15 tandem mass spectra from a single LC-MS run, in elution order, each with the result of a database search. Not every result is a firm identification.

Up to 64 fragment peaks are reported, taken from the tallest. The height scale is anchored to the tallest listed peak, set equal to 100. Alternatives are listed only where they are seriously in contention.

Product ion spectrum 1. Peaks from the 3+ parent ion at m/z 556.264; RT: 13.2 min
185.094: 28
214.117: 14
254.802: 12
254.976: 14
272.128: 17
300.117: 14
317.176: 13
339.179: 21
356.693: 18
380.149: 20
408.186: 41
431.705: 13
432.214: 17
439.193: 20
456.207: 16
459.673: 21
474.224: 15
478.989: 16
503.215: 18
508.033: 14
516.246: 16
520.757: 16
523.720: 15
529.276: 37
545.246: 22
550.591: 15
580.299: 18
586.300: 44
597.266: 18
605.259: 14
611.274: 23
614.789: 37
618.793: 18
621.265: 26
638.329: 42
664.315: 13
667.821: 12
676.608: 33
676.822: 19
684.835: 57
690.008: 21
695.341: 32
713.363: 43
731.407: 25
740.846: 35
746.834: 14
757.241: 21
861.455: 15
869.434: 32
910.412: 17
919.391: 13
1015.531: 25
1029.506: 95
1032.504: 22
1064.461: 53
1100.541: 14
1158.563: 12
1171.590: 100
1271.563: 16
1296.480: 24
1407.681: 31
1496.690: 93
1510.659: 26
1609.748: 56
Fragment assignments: nothing assigned
Top candidate: not identified

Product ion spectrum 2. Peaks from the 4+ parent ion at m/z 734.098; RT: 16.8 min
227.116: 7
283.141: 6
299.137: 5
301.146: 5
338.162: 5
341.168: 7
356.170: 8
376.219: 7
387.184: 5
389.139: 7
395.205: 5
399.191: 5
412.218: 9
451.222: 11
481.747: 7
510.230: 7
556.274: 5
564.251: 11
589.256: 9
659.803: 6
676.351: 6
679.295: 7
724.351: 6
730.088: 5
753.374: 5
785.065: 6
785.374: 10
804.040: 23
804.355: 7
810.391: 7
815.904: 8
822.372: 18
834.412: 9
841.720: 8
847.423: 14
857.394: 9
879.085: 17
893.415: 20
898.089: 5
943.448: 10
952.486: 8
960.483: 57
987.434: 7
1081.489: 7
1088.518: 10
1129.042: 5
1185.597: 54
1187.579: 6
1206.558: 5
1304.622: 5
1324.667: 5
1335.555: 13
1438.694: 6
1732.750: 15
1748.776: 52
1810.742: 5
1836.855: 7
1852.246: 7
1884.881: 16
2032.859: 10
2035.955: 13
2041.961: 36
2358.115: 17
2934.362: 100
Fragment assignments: 376.219 = y4, 676.351 = y7, 847.423 = y9, 960.483 = y10, 1088.518 = y12, 1185.597 = y13, 804.040 = y27+++, 879.085 = y29+++, 898.089 = y30+++, 1438.694 = y32++, 299.137 = b4, 822.372 = b10, 893.415 = b11, 1304.622 = b15, 1748.776 = b20, 987.434 = b23++, 943.448 = y10-NH3, 564.251 = b7-NH3, 804.355 = b10-H2O, 1884.881 = b22-H2O, 283.141 = GPQ internal, 412.218 = P(ox)GP(ox)K internal, 510.230 = PGAP(ox)GN internal
Top candidate: GPSGPQGPSGAP(ox)GP(ox)KGNSGEPGAP(ox)GNKGDTGAK
P(correct): 35%
Alternative assignments: none found

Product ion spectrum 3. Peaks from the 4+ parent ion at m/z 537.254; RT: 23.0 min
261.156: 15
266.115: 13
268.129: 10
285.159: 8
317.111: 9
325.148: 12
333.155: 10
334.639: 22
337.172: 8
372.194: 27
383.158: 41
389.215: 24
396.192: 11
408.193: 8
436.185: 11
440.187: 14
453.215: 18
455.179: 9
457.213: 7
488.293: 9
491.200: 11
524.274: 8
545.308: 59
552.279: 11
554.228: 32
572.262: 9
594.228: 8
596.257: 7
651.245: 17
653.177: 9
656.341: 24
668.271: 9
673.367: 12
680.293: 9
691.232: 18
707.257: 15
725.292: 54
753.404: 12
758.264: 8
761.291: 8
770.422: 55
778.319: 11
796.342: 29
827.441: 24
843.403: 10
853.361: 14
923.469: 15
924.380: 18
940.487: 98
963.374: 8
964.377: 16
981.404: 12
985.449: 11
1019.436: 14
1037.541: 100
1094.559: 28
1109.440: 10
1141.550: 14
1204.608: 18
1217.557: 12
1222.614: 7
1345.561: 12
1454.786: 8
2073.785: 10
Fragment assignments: 261.156 = y3, 389.215 = y4, 545.308 = y6, 673.367 = y7, 770.422 = y8, 827.441 = y9, 940.487 = y10, 1037.541 = y11, 1094.559 = y12, 1222.614 = y13, 396.192 = b5, 924.380 = b11, 372.194 = y4-NH3, 656.341 = y7-NH3, 753.404 = y8-NH3, 923.469 = y10-NH3, 778.319 = b9-H2O, 268.129 = P(ox)GP internal, 285.159 = QGV internal, 383.158 = P(ox)GPD internal, 552.279 = P(ox)GPQGV internal
Top candidate: GAP(ox)GPDGNNGAQGPP(ox)GPQGVQGGK
P(correct): 30%
Alternative assignments: GAPGP(ox)DGNNGAQGPP(ox)GPQGVQGGK (confidence 5%)

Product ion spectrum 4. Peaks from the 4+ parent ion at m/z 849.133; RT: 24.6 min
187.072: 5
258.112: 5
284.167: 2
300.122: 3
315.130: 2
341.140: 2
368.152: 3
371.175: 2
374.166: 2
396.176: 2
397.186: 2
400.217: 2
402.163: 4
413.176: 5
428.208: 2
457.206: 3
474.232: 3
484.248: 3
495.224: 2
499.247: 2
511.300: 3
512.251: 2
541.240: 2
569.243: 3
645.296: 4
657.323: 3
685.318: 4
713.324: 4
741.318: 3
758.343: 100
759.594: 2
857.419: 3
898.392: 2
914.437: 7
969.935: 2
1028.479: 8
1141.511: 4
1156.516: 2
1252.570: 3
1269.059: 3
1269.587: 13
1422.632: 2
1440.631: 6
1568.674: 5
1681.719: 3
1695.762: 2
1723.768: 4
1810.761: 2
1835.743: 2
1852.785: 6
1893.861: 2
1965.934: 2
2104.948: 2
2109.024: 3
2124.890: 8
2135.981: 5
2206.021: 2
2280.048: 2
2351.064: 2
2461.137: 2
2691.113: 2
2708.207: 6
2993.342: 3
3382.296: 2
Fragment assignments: 474.232 = y4, 645.296 = y6, 758.343 = y7, 857.419 = y8, 914.437 = y9, 1028.479 = y10, 1269.587 = y13, 187.072 = b2, 258.112 = b3, 315.130 = b4, 402.163 = b5, 685.318 = b8, 969.935 = b21++, 1269.059 = b28++, 457.206 = y4-NH3, 741.318 = y7-NH3, 1252.570 = y13-NH3, 1810.761 = y19-NH3, 374.166 = a5, 657.323 = a8, 300.122 = P(ox)GE internal, 413.176 = P(ox)GANG internal, 512.251 = P(ox)GANGV internal
Top candidate: GEAGSP(ox)GIP(ox)GPKGEDGKDGSP(ox)GEP(ox)GANGVP(ox)GNP(ox)GER
P(correct): 35%
Alternative assignments: none found

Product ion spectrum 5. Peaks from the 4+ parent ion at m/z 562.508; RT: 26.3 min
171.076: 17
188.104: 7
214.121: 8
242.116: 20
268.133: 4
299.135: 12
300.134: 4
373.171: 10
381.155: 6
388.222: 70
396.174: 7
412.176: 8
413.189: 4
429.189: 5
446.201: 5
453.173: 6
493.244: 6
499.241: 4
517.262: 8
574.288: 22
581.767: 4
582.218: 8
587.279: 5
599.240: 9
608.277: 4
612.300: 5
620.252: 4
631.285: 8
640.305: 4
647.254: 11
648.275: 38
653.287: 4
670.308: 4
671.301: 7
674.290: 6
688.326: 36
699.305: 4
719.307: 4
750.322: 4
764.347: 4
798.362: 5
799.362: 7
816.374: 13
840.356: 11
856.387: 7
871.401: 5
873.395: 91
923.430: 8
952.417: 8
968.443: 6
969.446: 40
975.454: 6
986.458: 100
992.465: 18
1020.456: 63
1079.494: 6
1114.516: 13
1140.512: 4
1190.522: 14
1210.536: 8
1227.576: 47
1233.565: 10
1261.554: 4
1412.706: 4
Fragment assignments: 388.222 = y4, 517.262 = y5, 574.288 = y6, 688.326 = y7, 986.458 = y10, 1114.516 = y12, 1227.576 = y13, 381.155 = b4, 648.275 = b7, 373.171 = b8++, 816.374 = b9, 873.395 = b10, 1020.456 = b11, 1190.522 = b13, 1261.554 = b14, 631.285 = b14++, 670.308 = y7-H2O, 671.301 = y7-NH3, 799.362 = y8-NH3, 856.387 = y9-NH3, 968.443 = y10-H2O, 969.446 = y10-NH3, 1210.536 = y13-NH3, 798.362 = b9-H2O, 992.465 = a11, 1233.565 = a14, 171.076 = P(ox)G internal, 242.116 = P(ox)GA internal, 299.135 = P(ox)GQ internal, 300.134 = GQN internal, 493.244 = PP(ox)GPAG internal, 599.240 = P(ox)GQNGE internal
Top candidate: GEHGPP(ox)GPAGFP(ox)GAP(ox)GQNGEP(ox)GAK
P(correct): 70%
Alternative assignments: none found

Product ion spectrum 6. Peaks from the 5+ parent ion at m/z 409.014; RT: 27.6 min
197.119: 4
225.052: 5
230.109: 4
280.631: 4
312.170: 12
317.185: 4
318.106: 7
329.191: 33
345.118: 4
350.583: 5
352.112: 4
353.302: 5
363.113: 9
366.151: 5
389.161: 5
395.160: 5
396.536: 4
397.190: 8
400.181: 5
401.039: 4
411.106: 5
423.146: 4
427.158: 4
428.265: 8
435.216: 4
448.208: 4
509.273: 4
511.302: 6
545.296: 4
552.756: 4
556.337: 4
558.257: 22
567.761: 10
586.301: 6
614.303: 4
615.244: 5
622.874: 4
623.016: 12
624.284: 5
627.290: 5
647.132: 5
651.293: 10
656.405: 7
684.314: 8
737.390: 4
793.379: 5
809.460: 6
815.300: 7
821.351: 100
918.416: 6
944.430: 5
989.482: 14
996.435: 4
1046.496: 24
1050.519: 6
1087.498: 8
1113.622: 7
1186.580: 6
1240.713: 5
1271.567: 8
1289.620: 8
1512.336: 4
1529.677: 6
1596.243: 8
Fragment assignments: 329.191 = y3, 428.265 = y4, 809.460 = y9, 651.293 = b6, 821.351 = b8, 918.416 = b9, 1046.496 = b11, 1289.620 = b14, 312.170 = y3-NH3, 448.208 = b4-NH3, 558.257 = b12-H2O++, 1271.567 = b14-H2O
Top candidate: HGNRGEP(ox)GPAGSVGPVGAVGPR
P(correct): 40%
Alternative assignments: none found

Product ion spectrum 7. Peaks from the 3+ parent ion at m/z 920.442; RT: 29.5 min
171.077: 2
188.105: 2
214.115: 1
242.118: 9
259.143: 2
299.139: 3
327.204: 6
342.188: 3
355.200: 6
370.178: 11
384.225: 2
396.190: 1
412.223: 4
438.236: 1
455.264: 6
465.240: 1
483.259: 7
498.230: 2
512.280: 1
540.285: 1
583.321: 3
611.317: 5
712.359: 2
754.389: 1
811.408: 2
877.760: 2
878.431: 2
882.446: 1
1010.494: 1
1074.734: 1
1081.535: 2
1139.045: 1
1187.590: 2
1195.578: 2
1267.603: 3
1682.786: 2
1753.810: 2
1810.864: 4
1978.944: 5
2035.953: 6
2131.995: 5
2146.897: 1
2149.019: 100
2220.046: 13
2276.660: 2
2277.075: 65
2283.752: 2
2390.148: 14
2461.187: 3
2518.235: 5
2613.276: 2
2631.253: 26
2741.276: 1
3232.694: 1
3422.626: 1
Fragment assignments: 754.389 = y8, 811.408 = y9, 882.446 = y10, 1010.494 = y12, 1081.535 = y13, 1267.603 = y15, 712.359 = y16++, 1682.786 = y19, 1753.810 = y20, 1810.864 = y21, 1978.944 = y23, 2035.953 = y24, 2149.019 = y25, 2220.046 = y26, 2277.075 = y27, 1139.045 = y27++, 2390.148 = y28, 1195.578 = y28++, 2461.187 = y29, 2518.235 = y30, 2631.253 = y31, 877.760 = y31+++, 242.118 = b3, 299.139 = b4, 370.178 = b5, 483.259 = b6, 540.285 = b7, 611.317 = b8, 878.431 = b11, 2131.995 = y25-NH3, 2613.276 = y31-H2O, 465.240 = b6-H2O, 214.115 = a3, 455.264 = a6, 583.321 = a8, 171.077 = P(ox)G internal, 355.200 = P(ox)GAI internal, 396.190 = P(ox)GPAG internal, 412.223 = P(ox)GAIG internal
Top candidate: GAP(ox)GAIGAP(ox)GPAGASGDRGEAGAAGP(ox)SGPAGPR
P(correct): 25%
Alternative assignments: GAP(ox)GAIGAP(ox)GPAGASGDRGEAGAAGPSGP(ox)AGPR (confidence 25%); GAP(ox)GAIGAP(ox)GPAGASGDRGEAGAAGPSGPAGP(ox)R (confidence 25%)

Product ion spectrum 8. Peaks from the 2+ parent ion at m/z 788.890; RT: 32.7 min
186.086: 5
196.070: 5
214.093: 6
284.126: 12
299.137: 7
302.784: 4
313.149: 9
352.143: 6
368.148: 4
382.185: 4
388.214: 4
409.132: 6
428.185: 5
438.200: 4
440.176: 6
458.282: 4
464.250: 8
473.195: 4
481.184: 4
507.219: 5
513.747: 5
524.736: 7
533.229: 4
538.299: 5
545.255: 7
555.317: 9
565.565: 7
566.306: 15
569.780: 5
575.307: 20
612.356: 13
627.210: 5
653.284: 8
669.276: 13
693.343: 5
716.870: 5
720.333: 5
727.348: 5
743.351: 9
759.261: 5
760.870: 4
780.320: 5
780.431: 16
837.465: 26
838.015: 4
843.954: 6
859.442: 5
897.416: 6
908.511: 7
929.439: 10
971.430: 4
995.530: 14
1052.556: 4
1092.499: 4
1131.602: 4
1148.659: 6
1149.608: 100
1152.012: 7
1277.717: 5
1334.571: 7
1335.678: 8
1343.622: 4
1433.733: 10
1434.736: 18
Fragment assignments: 458.282 = y4, 555.317 = y5, 612.356 = y6, 780.431 = y8, 837.465 = y9, 908.511 = y10, 995.530 = y11, 1052.556 = y12, 1149.608 = y13, 575.307 = y13++, 1335.678 = y15, 716.870 = y16++, 299.137 = b4, 428.185 = b5, 669.276 = b8, 538.299 = y5-NH3, 1131.602 = y13-H2O, 566.306 = y13-H2O++, 507.219 = b6-H2O, 284.126 = PGE internal, 438.200 = PGEPG internal
Top candidate: GSPGEPGSAGPAGPP(ox)GLR
P(correct): 75%
Alternative assignments: none found

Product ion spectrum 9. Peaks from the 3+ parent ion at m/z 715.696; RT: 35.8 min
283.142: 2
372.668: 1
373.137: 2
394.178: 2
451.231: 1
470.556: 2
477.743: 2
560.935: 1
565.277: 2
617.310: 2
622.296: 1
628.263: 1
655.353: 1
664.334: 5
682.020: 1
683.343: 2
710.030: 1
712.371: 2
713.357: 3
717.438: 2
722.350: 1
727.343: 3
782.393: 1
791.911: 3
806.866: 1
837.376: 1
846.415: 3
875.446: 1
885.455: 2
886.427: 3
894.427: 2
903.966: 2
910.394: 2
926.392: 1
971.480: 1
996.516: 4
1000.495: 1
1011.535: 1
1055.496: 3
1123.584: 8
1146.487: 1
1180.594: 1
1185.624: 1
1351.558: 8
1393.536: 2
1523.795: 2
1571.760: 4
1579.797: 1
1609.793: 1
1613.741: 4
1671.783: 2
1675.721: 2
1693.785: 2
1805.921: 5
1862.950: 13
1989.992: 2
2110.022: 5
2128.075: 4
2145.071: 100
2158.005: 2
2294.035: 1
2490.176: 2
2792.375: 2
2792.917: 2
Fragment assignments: 655.353 = y7, 712.371 = y8, 1123.584 = y12, 664.334 = y14++, 1523.795 = y16, 1805.921 = y19, 1862.950 = y20, 283.142 = b3, 565.277 = b6, 622.296 = b7, 875.446 = b10, 971.480 = b21++, 782.393 = y17-NH3++, 846.415 = y18-NH3++, 710.030 = prec-NH3+++
Top candidate: GPQGPQGPVGFP(ox)GP(ox)KGP(ox)P(ox)GPAGK
P(correct): 20%
Alternative assignments: GPQGPQGPVGFP(ox)GP(ox)KGPP(ox)GP(ox)AGK (confidence 20%)

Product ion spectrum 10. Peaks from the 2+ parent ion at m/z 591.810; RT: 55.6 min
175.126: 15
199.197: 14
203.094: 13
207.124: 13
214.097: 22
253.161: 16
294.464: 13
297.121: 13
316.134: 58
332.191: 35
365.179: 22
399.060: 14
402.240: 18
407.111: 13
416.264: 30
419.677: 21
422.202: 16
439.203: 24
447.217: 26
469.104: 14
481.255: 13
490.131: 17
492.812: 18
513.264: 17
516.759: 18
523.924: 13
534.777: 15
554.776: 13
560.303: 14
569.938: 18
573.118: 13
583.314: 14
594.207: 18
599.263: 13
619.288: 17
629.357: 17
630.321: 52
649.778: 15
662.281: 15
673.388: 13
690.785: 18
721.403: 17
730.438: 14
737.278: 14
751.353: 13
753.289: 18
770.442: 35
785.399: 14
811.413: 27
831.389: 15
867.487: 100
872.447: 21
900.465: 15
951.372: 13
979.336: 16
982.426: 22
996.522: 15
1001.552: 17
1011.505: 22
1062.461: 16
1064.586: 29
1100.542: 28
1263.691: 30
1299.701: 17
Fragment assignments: 332.191 = y4, 447.217 = y5, 560.303 = y6, 673.388 = y7, 770.442 = y8, 867.487 = y9, 996.522 = y10, 316.134 = b2
Top candidate: WEPPLIDGGAK
P(correct): 50%
Alternative assignments: WEPPIIDGGAK (confidence 50%)

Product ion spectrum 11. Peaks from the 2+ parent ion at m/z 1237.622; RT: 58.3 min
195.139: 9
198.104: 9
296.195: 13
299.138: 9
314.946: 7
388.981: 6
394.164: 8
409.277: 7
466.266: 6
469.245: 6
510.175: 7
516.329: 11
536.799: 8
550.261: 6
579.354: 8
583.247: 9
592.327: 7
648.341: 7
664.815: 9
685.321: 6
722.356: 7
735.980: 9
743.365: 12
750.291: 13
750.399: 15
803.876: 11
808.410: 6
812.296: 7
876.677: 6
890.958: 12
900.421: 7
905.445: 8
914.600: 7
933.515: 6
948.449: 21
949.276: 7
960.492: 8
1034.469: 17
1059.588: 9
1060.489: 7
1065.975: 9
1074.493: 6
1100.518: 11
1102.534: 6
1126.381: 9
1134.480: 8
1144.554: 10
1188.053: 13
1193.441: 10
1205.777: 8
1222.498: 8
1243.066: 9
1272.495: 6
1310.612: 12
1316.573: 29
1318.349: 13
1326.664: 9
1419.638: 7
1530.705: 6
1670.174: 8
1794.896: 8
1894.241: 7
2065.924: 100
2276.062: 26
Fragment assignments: 1316.573 = y13, 948.449 = y20++, 2065.924 = y22, 2276.062 = y24, 1188.053 = y25++, 296.195 = b3, 409.277 = b4, 579.354 = b6
Top candidate: VVPLP(ox)GPP(ox)GAAGLP(ox)GSP(ox)GFP(ox)GPQGDR
P(correct): 30%
Alternative assignments: none found

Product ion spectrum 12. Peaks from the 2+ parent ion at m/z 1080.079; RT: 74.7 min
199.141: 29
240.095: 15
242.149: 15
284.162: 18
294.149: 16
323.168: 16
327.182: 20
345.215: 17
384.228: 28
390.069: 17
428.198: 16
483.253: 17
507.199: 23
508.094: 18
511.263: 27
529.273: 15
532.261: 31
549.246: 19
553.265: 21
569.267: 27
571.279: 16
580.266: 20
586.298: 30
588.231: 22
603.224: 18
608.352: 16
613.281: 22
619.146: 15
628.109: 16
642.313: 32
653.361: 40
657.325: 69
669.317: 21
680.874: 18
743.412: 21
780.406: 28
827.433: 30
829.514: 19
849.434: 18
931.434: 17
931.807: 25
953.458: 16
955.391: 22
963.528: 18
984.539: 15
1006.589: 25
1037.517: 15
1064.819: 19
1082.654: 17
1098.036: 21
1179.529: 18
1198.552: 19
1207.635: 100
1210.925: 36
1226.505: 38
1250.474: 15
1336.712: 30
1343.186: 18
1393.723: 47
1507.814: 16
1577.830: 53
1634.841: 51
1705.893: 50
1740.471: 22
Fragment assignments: 529.273 = y5, 586.298 = y6, 657.325 = y7, 827.433 = y9, 1207.635 = y13, 1336.712 = y14, 1393.723 = y15, 1577.830 = y17, 1634.841 = y18, 1705.893 = y19, 284.162 = b3, 653.361 = b8, 569.267 = y6-NH3, 780.406 = y17-H2O++, 323.168 = b4-H2O, 242.149 = GIA internal, 483.253 = P(ox)GIAGA internal
Top candidate: GLP(ox)GIAGALGEP(ox)GPLGIAGP(ox)P(ox)GAR
P(correct): 65%
Alternative assignments: none found

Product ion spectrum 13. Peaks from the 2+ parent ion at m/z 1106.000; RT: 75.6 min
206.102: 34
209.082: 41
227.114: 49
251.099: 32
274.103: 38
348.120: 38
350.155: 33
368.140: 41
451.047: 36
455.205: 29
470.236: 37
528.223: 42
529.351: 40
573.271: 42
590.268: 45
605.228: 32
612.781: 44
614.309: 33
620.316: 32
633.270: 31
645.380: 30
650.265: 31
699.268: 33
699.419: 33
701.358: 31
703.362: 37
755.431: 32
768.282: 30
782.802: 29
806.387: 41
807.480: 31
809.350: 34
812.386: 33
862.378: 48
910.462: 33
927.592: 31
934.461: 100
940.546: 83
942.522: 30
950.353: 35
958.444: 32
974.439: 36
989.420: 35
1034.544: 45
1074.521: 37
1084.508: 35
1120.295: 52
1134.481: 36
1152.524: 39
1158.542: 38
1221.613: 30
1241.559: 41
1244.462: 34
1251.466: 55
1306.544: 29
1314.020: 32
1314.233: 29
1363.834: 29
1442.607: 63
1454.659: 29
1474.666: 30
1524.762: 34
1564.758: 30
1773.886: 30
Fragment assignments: 934.461 = y8, 1524.762 = y13, 251.099 = b2, 1564.758 = y14-NH3, 348.120 = b3-H2O
Top candidate: SYDYTGDFQTVTFEGPDIR
P(correct): 35%
Alternative assignments: none found

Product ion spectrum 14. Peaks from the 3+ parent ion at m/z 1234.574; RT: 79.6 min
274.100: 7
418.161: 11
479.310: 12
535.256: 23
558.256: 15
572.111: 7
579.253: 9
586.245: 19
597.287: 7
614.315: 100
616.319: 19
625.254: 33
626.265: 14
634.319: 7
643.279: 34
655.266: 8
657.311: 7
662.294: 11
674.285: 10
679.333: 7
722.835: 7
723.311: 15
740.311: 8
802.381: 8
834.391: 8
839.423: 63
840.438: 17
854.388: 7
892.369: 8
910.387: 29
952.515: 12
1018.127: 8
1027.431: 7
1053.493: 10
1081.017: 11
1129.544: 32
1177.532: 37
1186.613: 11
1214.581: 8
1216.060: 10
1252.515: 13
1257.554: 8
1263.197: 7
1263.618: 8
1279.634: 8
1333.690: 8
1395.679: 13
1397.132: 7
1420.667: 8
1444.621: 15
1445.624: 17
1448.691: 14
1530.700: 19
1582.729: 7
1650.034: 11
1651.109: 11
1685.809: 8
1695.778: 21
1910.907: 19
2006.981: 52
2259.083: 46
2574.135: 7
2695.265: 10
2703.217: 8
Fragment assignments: 614.315 = y5, 839.423 = y7, 952.515 = y8, 1186.613 = y10, 1333.690 = y11, 1448.691 = y12, 2006.981 = y18, 1081.017 = y20++, 1129.544 = y21++, 1214.581 = y23++, 2695.265 = y26, 274.100 = b3, 418.161 = b5, 586.245 = b7, 643.279 = b8, 740.311 = b9, 910.387 = b11, 1177.532 = b14, 1444.621 = b17, 1695.778 = b20, 597.287 = y5-NH3, 854.388 = y15-H2O++, 625.254 = b8-H2O, 892.369 = b11-H2O, 558.256 = a7, 535.256 = PP(ox)GPP(ox)G internal, 1445.624 = b17 isotope
Top candidate: TGDSGPAGPP(ox)GPP(ox)GPP(ox)GPPGPPSGGYDFSFLPQPP(ox)QEK
P(correct): 20%
Alternative assignments: TGDSGPAGPP(ox)GPP(ox)GPP(ox)GPPGPPSGGYDFSFLPQP(ox)PQEK (confidence 20%)

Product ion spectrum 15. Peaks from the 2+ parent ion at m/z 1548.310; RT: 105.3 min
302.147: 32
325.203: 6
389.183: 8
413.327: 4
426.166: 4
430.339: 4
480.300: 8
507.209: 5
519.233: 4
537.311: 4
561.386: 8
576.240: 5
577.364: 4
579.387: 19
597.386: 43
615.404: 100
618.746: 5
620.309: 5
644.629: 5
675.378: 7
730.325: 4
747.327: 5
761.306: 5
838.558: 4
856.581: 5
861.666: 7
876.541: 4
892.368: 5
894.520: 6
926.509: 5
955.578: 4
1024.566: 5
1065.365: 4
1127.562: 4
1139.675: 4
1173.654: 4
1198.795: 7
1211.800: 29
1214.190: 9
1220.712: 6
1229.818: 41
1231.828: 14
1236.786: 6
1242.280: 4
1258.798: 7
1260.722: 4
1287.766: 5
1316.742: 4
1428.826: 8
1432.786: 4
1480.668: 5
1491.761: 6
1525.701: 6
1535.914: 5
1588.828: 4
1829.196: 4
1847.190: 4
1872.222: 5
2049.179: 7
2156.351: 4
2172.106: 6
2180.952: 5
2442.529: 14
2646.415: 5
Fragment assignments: 302.147 = y2, 389.183 = y3, 894.520 = b9, 1428.826 = b14
Top candidate: ITTVPLPTAPNIPIIDYEVSISGEWSPW
P(correct): 50%
Alternative assignments: none found

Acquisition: Organism(s): Rattus norvegicus. About 5 mg decellularized diaphragm tissue was homogenized and lyophilized, then digested by filter-aided sample preparation (FASP). Nano-LC (UltiMate 3000) coupled to an ESI-QTOF Impact II mass spectrometer. The digest was prepared with trypsin. Spectra were acquired on impact II.